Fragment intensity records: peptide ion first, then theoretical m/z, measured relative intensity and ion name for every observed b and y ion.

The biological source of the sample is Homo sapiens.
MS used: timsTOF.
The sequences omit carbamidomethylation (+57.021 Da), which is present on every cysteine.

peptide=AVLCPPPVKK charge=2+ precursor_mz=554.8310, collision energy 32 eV
275.208 50 y2
374.276 53 y3
444.228 88 b4
471.329 30 y4
568.382 46 y5
665.434 100 y6
825.465 30 y7
834.454 71 b8
938.549 80 y8
962.549 27 b9

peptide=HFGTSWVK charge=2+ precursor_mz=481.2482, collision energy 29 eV
246.181 41 y2
285.135 59 b2
342.156 32 b3
432.261 23 y3
443.204 39 b4
519.293 12 y4
530.236 76 b5
620.340 51 y5
677.362 50 y6
716.315 31 b6
815.383 19 b7
824.430 100 y7

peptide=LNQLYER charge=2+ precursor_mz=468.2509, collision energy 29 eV
304.162 53 y2
356.193 45 b3
467.225 77 y3
580.309 100 y4
632.340 38 b5
708.367 79 y5
822.410 40 y6

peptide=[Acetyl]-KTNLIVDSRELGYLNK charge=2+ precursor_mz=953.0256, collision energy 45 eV
386.203 63 b3
499.287 92 b4
612.372 100 b5
826.467 65 b7
1079.584 89 y9
1293.680 88 y11
1406.764 40 y12
1519.848 58 y13

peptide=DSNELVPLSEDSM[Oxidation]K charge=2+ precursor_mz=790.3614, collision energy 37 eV
317.109 12 b3
381.180 20 y3
446.152 100 b4
496.207 14 y4
559.236 90 b5
625.250 12 y5
658.304 45 b6
712.282 9 y6
755.357 24 b7
868.441 31 b8
922.419 93 y8
1021.487 19 y9
1134.571 22 y10
1263.614 14 y11

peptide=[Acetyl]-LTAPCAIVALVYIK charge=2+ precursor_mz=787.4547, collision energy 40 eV
260.197 84 y2
328.187 59 b3
425.239 90 b4
522.329 76 y4
635.413 100 y5
1314.713 45 b12